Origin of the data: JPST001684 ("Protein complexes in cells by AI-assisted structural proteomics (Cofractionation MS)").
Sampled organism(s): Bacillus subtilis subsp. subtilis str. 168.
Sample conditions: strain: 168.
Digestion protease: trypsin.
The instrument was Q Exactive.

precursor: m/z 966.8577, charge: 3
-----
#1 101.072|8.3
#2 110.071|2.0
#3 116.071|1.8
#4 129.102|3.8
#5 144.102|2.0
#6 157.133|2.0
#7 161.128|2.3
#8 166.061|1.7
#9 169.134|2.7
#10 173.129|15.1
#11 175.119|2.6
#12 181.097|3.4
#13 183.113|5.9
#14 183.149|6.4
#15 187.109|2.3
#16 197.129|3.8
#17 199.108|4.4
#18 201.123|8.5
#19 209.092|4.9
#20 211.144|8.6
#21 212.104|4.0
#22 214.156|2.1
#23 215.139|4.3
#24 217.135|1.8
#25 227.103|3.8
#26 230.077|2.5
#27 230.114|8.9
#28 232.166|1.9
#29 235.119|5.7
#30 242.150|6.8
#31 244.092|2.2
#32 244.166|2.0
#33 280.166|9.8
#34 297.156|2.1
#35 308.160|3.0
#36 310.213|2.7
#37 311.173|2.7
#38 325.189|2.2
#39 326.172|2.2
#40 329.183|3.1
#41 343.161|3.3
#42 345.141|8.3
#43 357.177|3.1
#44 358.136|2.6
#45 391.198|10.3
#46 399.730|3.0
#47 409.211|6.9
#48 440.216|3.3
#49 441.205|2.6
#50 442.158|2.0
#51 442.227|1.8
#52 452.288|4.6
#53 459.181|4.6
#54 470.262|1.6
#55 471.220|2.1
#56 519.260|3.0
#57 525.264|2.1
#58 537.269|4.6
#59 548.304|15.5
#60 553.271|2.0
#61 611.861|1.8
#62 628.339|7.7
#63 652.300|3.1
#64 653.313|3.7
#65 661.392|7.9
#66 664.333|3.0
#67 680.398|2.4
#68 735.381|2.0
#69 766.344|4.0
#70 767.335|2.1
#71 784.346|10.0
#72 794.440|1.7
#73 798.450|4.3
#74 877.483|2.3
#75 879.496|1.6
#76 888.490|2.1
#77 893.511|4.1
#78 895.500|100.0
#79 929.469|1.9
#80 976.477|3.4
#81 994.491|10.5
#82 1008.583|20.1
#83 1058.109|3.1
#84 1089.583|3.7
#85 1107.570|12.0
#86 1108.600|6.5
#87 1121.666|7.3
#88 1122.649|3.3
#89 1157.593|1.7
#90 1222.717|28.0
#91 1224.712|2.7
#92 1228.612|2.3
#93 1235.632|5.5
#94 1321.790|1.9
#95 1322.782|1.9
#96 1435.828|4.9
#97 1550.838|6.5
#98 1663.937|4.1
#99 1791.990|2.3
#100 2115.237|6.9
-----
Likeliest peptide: unassigned